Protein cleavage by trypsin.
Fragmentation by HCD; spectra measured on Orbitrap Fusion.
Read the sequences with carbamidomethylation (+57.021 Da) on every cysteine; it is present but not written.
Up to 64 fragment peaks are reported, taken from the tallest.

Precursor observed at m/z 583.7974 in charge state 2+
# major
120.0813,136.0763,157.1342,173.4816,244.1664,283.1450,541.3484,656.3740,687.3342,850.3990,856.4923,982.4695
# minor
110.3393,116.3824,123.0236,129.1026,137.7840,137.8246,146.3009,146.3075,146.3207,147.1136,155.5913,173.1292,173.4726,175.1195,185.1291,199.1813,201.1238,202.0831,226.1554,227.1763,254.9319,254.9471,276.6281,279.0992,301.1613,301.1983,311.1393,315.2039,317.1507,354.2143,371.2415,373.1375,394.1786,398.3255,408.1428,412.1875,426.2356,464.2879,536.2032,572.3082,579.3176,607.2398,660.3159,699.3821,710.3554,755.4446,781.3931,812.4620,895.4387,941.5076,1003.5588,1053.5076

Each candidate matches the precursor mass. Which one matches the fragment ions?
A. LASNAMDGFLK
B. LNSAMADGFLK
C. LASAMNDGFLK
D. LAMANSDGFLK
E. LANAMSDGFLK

Answer: A

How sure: 0.99
Peak annotations: F immonium 120.0813, y1-H2O 129.1026, y1 147.1136, a2 157.1342, b2 185.1291, a3 244.1664, y4 464.2879, y5 579.3176, y6 710.3554, y7 781.3931, y8 895.4387, y9 982.4695, y10 1053.5076